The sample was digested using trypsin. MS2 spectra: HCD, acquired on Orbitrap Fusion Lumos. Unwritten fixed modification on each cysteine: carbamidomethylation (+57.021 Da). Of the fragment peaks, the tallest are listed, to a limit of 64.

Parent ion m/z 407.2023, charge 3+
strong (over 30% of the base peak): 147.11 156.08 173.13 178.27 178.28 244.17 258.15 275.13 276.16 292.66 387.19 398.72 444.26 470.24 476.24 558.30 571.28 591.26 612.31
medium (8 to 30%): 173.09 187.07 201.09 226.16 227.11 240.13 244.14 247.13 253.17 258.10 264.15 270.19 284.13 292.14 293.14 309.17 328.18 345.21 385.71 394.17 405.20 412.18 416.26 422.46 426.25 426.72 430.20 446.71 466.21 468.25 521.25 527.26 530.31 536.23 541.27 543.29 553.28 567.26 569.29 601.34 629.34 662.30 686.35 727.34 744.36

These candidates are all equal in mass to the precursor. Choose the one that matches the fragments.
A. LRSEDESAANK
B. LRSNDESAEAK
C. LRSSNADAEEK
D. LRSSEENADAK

The answer is C. Count the b and y ions that match: 2 for A, 2 for B, 11 for C and 3 for D.

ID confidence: high
What each peak is:
| m/z | ion |
|---|---|
| 147.11 | y1 |
| 276.16 | y2 |
| 405.20 | y3 |
| 476.24 | y4 |
| 591.26 | y5 |
| 662.30 | y6 |
| 270.19 | b2 |
| 444.26 | b4 |
| 558.30 | b5 |
| 629.34 | b6 |
| 744.36 | b7 |
| 258.15 | y2-H2O |
| 387.19 | y3-H2O |
| 253.17 | b2-NH3 |
| 426.25 | b4-H2O |
| 541.27 | b5-NH3 |
| 612.31 | b6-NH3 |
| 727.34 | b7-NH3 |
| 416.26 | a4 |
| 530.31 | a5 |
| 601.34 | a6 |